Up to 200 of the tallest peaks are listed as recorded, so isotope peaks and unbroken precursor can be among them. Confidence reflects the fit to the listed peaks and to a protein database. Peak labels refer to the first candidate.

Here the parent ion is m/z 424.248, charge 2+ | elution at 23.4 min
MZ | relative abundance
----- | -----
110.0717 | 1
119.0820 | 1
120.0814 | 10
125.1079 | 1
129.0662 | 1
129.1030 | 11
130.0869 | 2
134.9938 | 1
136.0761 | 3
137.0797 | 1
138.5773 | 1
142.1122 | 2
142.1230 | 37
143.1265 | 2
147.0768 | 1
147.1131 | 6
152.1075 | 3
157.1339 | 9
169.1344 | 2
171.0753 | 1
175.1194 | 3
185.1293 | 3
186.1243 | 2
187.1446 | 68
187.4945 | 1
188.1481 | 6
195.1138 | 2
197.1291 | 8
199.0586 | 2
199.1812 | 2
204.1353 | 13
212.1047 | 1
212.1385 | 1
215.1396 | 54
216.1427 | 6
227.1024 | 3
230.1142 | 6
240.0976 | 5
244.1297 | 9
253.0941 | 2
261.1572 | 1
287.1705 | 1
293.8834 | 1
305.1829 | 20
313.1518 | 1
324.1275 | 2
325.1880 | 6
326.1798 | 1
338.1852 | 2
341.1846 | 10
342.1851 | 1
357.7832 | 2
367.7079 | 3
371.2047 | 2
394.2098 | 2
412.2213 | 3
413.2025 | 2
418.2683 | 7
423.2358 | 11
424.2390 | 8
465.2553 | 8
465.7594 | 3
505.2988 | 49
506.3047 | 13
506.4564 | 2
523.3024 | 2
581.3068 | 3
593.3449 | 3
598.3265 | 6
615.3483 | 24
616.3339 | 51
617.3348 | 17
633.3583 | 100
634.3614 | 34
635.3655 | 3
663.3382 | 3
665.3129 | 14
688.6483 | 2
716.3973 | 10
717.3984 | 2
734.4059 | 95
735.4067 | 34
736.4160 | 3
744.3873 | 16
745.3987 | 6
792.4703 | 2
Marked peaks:
y1 +K 147.11
y2 +G 204.14
y3 +T 305.18
y4 +L 418.27
y5 +S 505.30
y6 +Q 633.36
y7 +T 734.41
y7(2+) 367.71
b2 +IT 215.14
y1-H2O 129.10
y1-NH3 130.09
y2-H2O 186.12
y3-H2O 287.17
y6-H2O 615.35
y6-NH3 616.33
y7-H2O 716.40
b2-H2O 197.13
b3-H2O 325.19
b4-H2O 412.22
b4-NH3 413.20
a2 187.14
TQ-H2O internal 212.10
TQ internal 230.11
a2+i 188.15
b2+i 216.14
y5+i 506.30
y6-NH3+i 617.33
y6+i 634.36
y6+2i 635.37
y7-H2O+i 717.40
y7+i 735.41
y7+2i 736.42
Peptide: ITQSLTGK
Confidence in the match: 0.99
Modified residues: none; Chemical formula: C36H66N10O13; Monoisotopic mass: 846.4811 Da; Measured neutral mass: 846.481 Da; Residues the ladder does not order: none

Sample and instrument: Biological source: Homo sapiens. The spectra were recorded with HCD fragmentation.